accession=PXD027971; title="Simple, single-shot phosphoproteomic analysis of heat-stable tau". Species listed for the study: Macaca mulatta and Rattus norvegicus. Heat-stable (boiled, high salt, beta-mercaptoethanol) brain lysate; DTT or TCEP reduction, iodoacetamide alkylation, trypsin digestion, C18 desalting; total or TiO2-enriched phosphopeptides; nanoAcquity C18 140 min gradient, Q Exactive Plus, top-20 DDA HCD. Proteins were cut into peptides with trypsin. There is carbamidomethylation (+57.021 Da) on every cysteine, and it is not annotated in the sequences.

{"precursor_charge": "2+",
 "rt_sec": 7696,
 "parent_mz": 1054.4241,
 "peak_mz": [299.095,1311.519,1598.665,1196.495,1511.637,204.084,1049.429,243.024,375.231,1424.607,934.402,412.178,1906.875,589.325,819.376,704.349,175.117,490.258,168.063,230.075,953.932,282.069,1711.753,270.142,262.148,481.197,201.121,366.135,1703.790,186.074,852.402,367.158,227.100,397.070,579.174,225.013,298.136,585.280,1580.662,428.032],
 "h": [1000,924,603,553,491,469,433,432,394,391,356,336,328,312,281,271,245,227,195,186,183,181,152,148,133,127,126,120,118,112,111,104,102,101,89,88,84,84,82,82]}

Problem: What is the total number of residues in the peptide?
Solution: Number of residues: 18.

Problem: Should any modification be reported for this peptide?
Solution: Yes, phosphorylation on S3.

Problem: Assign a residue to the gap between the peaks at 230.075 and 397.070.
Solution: The spacing of 166.995 matches serine (S) with phosphorylation, whose residue mass is 166.998.

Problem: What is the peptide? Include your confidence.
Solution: NDS(ph)LSSLDFDDDDVDLSR
Assignment confidence: confident

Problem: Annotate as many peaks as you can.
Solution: 175.117 y1; 201.121 internal LS; 230.075 b2; 262.148 y2; 299.095 b3-H3PO4; 375.231 y3; 397.070 b3; 412.178 b4-H3PO4; 490.258 y4; 579.174 b5-H2O; 589.325 y5; 704.349 y6; 819.376 y7; 934.402 y8; 1049.429 y9; 1196.495 y10; 1311.519 y11; 1424.607 y12; 1511.637 y13; 1580.662 y14-H2O; 1598.665 y14; 1711.753 y15

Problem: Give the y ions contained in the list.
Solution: y1, y2, y3, y4, y5, y6, y7, y8, y9, y10, y11, y12, y13, y14 and y15.

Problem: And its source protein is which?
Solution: Adenomatous polyposis coli protein (Apc, P70478, Rattus norvegicus), residues 1857 to 1874; number of other genes with the same peptide: 2.

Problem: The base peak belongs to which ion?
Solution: m/z 299.095 is identified as b3-H3PO4, representing the first 3 residues (NDS), charge 1+ after loss of phosphoric acid.

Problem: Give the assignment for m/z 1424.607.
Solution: It is y12 at m/z 1424.607: the last 12 residues (LDFDDDDVDLSR), charge 1+.